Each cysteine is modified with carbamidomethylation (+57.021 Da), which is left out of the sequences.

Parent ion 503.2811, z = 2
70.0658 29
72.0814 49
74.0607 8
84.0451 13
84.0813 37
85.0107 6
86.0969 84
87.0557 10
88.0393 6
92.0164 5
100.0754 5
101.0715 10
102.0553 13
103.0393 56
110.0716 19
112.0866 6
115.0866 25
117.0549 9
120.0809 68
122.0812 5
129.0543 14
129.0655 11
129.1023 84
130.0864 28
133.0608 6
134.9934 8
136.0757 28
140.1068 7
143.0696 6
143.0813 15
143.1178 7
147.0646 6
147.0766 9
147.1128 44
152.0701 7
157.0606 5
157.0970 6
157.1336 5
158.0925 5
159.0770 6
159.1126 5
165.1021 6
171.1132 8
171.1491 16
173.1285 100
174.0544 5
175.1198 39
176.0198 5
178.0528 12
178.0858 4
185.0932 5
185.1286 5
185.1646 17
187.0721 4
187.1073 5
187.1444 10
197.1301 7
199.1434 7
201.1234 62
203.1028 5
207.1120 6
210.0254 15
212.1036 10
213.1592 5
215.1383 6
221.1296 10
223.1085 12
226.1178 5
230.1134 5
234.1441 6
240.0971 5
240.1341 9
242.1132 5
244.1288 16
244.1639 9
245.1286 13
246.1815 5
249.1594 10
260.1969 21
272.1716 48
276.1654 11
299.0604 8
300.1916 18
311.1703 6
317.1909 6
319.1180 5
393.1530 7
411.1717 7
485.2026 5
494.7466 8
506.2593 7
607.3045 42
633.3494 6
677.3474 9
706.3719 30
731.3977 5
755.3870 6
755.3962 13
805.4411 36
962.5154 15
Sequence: SIVVTTETR (confident, 99%)
Modifications: none
Chemical formula: C42H76N12O16
Theoretical neutral mass: 1004.5502 Da
Share of listed intensity explained: 33%
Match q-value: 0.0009
Protein match: Nuclear migration protein NUM1 (NUM1, Q00402)
Position in protein: 2651-2659
Measured neutral mass: 1004.548 Da
Stretches of unproven order: S1-I2, T6-E7
Fragment ions: {"y(1)": 175.1198, "y(2)": 276.1654, "y(4)": 506.2593, "y(5)": 607.3045, "y(6)": 706.3719, "y(7)": 805.4411, "b(2)": 201.1234, "b(3)": 300.1916, "y(1)-NH3": 158.0925, "a(2)": 173.1285, "V immonium": 72.0814, "T immonium": 74.0607, "E-H2O immonium": 84.0451, "L/I immonium": 86.0969, "E immonium": 102.0553, "R-NH3 immonium": 112.0866}

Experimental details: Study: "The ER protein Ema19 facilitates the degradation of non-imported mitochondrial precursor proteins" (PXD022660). Species in the dataset: Chlamydomonas reinhardtii and Saccharomyces cerevisiae. Experimental condition: material: cell lysate; medium: full medium with 2% glucose; extract: GFP-Trap co-immunoprecipitation, on-bead tryptic digest. Digestion protease: trypsin. The spectra were recorded on Q Exactive HF. Fragments with a clear isotope pattern were recalculated as singly charged ions.